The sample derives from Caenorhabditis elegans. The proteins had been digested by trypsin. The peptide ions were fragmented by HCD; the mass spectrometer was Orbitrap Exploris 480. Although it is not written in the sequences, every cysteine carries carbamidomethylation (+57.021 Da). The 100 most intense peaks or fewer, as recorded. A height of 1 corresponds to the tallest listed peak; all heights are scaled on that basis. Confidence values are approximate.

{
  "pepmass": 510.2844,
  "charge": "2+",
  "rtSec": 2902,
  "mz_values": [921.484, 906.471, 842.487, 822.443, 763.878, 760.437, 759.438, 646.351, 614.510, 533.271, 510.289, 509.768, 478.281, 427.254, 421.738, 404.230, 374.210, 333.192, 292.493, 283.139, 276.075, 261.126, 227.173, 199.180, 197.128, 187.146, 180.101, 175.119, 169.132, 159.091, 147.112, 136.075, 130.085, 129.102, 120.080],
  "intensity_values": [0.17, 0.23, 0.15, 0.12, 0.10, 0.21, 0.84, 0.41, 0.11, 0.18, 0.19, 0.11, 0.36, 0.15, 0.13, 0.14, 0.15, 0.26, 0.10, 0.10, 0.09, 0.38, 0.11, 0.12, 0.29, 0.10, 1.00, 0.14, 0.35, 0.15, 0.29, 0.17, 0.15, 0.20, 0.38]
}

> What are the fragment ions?
147.112  y1 +K
333.192  y2 +W
404.230  y3 +A
533.271  y4 +E
646.351  y5 +L
759.438  y6 +L
906.471  y7 +M(+15.99)
261.126  b2 +LM(+15.99)
374.210  b3 +L
129.102  y1-H2O
130.085  y1-NH3
197.128  b2-CH4SO
478.281  prec-CH4SO^2
199.180  internal LL-CO
227.173  internal LL
427.254  internal LLEA
159.091  imm. W
760.437  y6+i

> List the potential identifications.
LM(+15.99)LLEAWK
Certainty: high